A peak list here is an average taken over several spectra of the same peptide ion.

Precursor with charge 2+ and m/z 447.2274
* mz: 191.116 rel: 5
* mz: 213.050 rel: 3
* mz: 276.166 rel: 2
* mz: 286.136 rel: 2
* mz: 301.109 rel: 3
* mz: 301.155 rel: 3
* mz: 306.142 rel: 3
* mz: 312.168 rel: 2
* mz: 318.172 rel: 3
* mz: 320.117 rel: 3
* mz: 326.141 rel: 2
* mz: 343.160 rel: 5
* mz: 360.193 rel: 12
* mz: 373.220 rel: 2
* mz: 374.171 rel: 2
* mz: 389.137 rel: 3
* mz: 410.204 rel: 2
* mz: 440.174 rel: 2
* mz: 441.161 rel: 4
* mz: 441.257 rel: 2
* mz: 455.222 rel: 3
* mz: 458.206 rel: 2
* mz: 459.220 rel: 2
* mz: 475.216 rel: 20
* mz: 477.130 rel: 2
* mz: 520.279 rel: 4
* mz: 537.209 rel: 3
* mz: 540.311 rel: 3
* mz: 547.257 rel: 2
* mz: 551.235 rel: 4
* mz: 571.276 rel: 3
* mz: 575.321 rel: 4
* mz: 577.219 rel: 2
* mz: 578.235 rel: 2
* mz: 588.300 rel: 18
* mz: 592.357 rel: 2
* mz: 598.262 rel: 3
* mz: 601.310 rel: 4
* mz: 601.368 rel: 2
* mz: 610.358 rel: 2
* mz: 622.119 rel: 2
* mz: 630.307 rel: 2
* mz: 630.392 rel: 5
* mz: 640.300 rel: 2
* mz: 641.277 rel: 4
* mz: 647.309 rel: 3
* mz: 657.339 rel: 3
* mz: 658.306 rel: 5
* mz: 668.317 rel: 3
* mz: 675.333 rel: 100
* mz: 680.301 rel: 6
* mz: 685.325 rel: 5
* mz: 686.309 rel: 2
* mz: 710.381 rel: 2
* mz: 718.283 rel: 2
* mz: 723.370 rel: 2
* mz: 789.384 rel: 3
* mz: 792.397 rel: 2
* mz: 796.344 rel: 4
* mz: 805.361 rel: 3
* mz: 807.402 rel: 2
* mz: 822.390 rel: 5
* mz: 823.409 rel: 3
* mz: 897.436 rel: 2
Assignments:
360.193	y(3) +NAR
475.216	y(4) +D
588.300	y(5) +L
675.333	y(6) +S
822.390	y(7) +F
306.142	b(3) +AFS
343.160	y(3)-NH3
571.276	y(5)-NH3
286.136	y(5)-NH3^2
658.306	y(6)-NH3
805.361	y(7)-NH3
191.116	a(2)
301.109	int. DNA
Ranking:
* AFSLDNAR (0.99)
Elemental formula: C38H60N12O13
Monoisotopic mass: 892.4403 Da

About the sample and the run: The sample under study is from Zea mays. Fragmentation type: CID.